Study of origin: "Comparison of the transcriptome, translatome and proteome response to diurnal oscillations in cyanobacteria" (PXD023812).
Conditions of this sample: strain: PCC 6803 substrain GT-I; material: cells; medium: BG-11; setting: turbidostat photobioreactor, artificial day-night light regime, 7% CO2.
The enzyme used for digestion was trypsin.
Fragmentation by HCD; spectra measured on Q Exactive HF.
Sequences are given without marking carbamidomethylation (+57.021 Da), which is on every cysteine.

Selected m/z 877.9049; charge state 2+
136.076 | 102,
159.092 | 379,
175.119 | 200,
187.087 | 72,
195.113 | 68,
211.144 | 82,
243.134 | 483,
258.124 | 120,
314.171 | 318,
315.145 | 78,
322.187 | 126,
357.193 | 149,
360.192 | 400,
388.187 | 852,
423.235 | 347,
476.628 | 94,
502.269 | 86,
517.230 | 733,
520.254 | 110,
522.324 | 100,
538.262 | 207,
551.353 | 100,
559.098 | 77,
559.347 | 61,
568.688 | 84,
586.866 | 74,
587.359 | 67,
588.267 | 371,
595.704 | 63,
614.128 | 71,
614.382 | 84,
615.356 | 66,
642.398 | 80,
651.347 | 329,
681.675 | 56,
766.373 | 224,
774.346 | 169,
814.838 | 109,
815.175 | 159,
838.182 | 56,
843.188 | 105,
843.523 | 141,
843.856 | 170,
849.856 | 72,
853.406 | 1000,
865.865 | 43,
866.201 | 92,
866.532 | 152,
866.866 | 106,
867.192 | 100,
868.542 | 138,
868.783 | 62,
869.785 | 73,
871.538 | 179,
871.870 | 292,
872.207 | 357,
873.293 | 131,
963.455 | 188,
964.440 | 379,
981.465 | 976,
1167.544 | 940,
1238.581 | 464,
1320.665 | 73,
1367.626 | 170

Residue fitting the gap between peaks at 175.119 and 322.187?
The difference is 147.068, which corresponds to phenylalanine (F), residue mass 147.068.

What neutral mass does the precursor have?
Neutral mass: 1753.795 Da; formula: (m/z − 1.00728) × 2.

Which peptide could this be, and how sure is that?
{"(-17.03)-QYIEAWQSDLDTFR": 0.99}

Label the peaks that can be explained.
- immonium Y, 136.076
- immonium W, 159.092
- y1, 175.119
- int(IE), 243.134
- int(AW), 258.124
- int(IEA), 314.171
- int(WQ), 315.145
- y2, 322.187
- a3, 360.192
- b3, 388.187
- y3, 423.235
- b4, 517.230
- y4-18, 520.254
- y4, 538.262
- b5, 588.267
- y5, 651.347
- y6, 766.373
- b6, 774.346
- y7, 853.406
- y8-18, 963.455
- y8-17, 964.440
- y8, 981.465
- y9, 1167.544
- y10, 1238.581
- y11, 1367.626

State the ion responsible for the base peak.
You are looking at y7 at m/z 853.406, which corresponds to the last 7 residues (SDLDTFR), charge 1+.

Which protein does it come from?
Slr0552 protein (slr0552, Q55514), residues 213 to 226.

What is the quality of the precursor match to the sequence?
Compared with the calculated m/z (877.9047), the error amounts to +0.3 ppm.